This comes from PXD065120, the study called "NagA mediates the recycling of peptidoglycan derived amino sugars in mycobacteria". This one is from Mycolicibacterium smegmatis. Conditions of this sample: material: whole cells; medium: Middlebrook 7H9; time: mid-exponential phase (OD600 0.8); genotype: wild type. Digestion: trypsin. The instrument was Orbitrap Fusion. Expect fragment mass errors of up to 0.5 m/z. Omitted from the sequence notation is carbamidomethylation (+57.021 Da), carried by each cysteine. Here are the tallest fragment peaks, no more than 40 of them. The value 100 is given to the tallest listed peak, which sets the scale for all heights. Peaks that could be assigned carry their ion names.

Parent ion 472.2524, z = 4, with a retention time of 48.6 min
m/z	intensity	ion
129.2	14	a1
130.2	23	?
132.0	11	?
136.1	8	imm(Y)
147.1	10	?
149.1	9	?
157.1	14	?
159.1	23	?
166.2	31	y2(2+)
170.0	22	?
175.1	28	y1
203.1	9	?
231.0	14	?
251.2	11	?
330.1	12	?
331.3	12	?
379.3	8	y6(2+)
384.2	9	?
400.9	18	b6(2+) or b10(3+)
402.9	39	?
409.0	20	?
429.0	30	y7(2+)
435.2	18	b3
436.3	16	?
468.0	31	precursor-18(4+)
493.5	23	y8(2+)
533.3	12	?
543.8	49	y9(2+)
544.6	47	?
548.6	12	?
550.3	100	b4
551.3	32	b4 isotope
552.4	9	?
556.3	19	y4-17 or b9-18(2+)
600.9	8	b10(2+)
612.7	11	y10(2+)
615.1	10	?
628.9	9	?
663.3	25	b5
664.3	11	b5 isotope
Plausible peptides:
- RYDDLHTEVALLERR	0.99
PTMs: none | Molecular formula: C81H132N26O26 | Theoretical neutral mass: 1884.9806 Da | Mass error: -0.1 ppm | Cleavages seen: 10 of 14 | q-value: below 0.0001 | Source protein: Uncharacterized protein MSMEG_2731/MSMEI_2664 (MSMEG_2731, A0QVX6)